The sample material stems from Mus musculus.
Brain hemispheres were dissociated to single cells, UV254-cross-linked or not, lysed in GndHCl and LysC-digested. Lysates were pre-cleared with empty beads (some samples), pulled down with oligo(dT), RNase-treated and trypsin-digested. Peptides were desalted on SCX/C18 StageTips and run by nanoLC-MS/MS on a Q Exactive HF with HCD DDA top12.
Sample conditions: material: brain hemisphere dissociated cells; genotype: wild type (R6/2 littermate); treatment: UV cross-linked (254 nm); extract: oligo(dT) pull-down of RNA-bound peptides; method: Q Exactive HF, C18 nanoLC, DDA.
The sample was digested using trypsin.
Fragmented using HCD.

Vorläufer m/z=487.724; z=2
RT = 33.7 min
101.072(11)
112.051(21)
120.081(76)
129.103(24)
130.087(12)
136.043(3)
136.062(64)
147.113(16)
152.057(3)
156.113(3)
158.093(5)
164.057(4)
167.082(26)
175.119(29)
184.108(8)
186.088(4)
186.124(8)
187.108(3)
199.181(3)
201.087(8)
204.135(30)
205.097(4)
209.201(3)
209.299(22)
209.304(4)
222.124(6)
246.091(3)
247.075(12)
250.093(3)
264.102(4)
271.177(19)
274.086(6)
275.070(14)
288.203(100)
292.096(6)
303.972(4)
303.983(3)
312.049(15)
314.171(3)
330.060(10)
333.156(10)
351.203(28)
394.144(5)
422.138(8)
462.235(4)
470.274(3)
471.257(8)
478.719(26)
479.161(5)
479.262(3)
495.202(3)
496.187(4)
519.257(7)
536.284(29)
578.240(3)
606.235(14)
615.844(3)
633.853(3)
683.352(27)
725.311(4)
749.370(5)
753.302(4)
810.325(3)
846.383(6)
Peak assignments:
147.113 y1 +K
204.135 y2 +G
351.203 y3 +F
479.262 y4 +Q
536.284 y5 +G
683.352 y6 +F
846.383 y7 +M[Dioxidation]
292.096 b2 +QM[Dioxidation]
496.187 b4 +FG
129.103 y1-H2O
130.087 y1-NH3
186.124 y2-H2O
187.108 y2-NH3
462.235 y4-NH3
519.257 y5-NH3
274.086 b2-H2O
275.070 b2-NH3
422.138 b3-NH3
479.161 b4-NH3
606.235 b5-H2O
753.302 b6-H2O
810.325 b7-H2O
101.072 a1
264.102 a2
478.719 parent-H2O++
158.093 internal GQ-CO
186.088 internal GQ
205.097 internal FG
333.156 internal FGQ
120.081 F immonium
Candidate peptides:
- QM[Dioxidation]FGQFGK (prob. 0.90)
Elemental formula: C43H63N11O13S; Calculated monoisotopic mass: 973.4328 Da; Share of listed intensity explained: 49%; Backbone bonds with an ion: 7 of 7; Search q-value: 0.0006; Residues the ladder does not order: none